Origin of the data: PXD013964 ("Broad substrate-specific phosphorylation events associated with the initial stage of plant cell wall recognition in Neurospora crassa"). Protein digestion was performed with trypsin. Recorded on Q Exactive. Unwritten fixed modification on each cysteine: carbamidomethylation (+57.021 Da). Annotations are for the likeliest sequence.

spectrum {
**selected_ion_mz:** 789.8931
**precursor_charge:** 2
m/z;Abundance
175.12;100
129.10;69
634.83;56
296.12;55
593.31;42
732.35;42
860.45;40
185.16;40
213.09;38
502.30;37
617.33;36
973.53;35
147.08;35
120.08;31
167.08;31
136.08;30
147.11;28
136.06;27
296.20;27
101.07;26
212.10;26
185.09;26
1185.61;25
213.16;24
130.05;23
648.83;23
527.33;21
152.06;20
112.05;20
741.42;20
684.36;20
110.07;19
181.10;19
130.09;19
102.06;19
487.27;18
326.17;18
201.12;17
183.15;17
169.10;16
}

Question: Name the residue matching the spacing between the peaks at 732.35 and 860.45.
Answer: Peak-to-peak difference 128.10; matches lysine (K), residue mass 128.09.

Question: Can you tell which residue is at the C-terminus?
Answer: Arginine (R)

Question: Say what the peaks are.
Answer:
175.12,y(1)
185.09,PD-CO internal
185.16,a(2)
213.09,PD internal
213.16,b(2)
296.20,b(3)-H3PO4
326.17,PDI internal
487.27,y(8)++
502.30,y(4)
593.31,y(10)++
617.33,y(5)
634.83,y(11)-H3PO4++
684.36,y(12)-H3PO4++
732.35,y(6)
860.45,y(7)
973.53,y(8)
1185.61,y(10)

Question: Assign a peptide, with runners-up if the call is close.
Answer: LVT[+79.9663]PDIKDDVIDR (0.99)

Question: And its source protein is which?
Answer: FHA domain-containing protein (NCU04255, Q7S7S9), residues 430 to 442.

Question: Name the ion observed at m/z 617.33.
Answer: m/z 617.33 is identified as y(5), representing the last 5 residues (DVIDR), charge 1+.